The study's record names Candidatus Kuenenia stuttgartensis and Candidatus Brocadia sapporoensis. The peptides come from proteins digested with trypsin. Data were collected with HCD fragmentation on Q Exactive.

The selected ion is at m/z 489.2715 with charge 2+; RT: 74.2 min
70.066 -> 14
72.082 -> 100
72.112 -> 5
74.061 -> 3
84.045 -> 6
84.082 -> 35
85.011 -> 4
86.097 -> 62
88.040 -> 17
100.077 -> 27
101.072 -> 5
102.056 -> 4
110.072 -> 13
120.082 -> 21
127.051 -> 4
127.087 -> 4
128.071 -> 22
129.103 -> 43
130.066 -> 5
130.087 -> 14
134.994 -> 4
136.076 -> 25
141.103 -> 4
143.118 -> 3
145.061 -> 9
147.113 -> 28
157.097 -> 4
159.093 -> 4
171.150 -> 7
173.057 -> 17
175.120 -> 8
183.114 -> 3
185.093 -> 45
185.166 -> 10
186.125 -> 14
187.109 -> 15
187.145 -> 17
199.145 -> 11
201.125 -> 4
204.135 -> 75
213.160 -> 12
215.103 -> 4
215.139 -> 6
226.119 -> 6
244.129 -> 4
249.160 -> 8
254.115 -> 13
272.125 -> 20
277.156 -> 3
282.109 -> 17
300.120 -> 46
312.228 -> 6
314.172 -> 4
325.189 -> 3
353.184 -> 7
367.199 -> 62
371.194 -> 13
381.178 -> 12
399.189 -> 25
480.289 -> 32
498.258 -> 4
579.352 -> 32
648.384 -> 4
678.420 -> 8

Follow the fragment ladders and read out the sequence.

The neutral mass is 976.528 Da for the 2+ precursor at m/z 489.2715.

Starting from water plus a proton (19.018), the y series reads from the C-terminus:
y1 147.113: +128.095 = K
y2 204.135: +57.022 = G
y3 367.199: +163.064 = Y
y4 480.289: +113.090 = L/I
y5 579.352: +99.063 = V
y6 678.420: +99.068 = V
Subtracting the last y ion from MH+: 299.12 = a gap that this step does not resolve

b series (read from the N-terminus; start 1.007, a proton):
b1 128.071: +127.064 = V with the terminal +27.99
b2 185.093: +57.022 = G
b3 300.120: +115.027 = D
b4 399.189: +99.069 = V
b5 498.258: +99.069 = V

This spectrum was matched to (fo)-VGDVVLYGK, which has a computed mass of 976.523 Da. The mass differences alone cannot distinguish L from I.

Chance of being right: 85%
Ions assigned:
72.082,immonium V
84.082,immonium K-NH3
86.097,immonium L/I
88.040,immonium D
100.077,a1
128.071,b1
129.103,y1-H2O
130.087,y1-NH3
136.076,immonium Y
145.061,int(GD-CO)
147.113,y1
157.097,a2
171.150,int(VV-CO)
173.057,int(GD)
185.093,b2
185.166,int(VL-CO)
186.125,y2-H2O
187.109,y2-NH3
199.145,int(VV)
204.135,y2
213.160,int(VL)
215.103,int(DV)
249.160,int(LY-CO)
272.125,a3
277.156,int(LY)
282.109,b3-H2O
300.120,b3
312.228,int(VVL)
314.172,int(DVV)
367.199,y3
371.194,a4
381.178,b4-H2O
399.189,b4
480.289,y4
498.258,b5
579.352,y5
678.420,y6